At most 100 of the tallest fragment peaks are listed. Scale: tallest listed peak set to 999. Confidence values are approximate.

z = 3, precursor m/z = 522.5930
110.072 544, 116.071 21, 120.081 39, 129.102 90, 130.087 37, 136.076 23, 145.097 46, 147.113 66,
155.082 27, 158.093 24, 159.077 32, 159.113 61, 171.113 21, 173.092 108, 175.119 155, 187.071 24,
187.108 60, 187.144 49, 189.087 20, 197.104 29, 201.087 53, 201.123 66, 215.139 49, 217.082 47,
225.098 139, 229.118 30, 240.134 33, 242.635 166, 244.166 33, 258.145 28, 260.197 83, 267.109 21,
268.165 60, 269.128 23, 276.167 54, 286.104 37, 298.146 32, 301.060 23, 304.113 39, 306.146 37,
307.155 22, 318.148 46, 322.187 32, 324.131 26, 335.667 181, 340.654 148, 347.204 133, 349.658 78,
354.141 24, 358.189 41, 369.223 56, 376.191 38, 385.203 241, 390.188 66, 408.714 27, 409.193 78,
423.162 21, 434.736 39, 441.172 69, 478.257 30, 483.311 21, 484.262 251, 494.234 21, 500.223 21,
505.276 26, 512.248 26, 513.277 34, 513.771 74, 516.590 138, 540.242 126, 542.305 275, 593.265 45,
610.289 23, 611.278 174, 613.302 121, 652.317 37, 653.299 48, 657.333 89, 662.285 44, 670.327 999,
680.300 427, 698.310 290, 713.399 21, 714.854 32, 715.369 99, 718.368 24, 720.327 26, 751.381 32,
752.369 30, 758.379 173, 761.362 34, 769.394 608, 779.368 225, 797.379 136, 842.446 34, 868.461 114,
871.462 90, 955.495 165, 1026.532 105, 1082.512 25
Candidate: HSESVASVVGEHATR [0.99]
Modified residues: none
Intensity explained: 77%
Cleavages seen: 14 of 14
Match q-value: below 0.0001
Measured neutral mass: 1564.757 Da
Peak labels: 175.119 y1; 276.167 y2; 347.204 y3; 484.262 y4; 242.635 y4²⁺; 613.302 y5; 307.155 y5²⁺; 670.327 y6; 335.667 y6²⁺; 769.394 y7; 385.203 y7²⁺; 868.461 y8; 434.736 y8²⁺; 955.495 y9; 478.257 y9²⁺; 1026.532 y10; 513.771 y10²⁺; 714.854 y14²⁺; 225.098 b2; 354.141 b3; 441.172 b4; 540.242 b5; 611.278 b6; 306.146 b6²⁺; 698.310 b7; 349.658 b7²⁺; 797.379 b8; 1082.512 b11; 610.289 b12²⁺; 158.093 y1-NH3; 652.317 y6-H2O; 653.299 y6-NH3; 751.381 y7-H2O; 752.369 y7-NH3; 376.191 y7-H2O²⁺; 423.162 b4-H2O; 593.265 b6-H2O; 680.300 b7-H2O; 340.654 b7-H2O²⁺; 779.368 b8-H2O; 390.188 b8-H2O²⁺; 197.104 a2; 512.248 a5; 516.590 precursor-H2O³⁺; 145.097 int AT-CO; 155.082 int AT-H2O; 159.077 int AS; 159.113 int SV-CO; 171.113 int VA; 173.092 int AT; 187.071 int GE; 187.108 int SV; 189.087 int SE-CO; 217.082 int SE; 240.134 int SVA-H2O; 258.145 int SVA; 267.109 int EH; 286.104 int SES-H2O; 304.113 int SES; 324.131 int GEH; 110.072 H immonium

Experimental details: Biological source: Methylocystis hydrogenophila. Cleaved with trypsin. The data come from Q Exactive.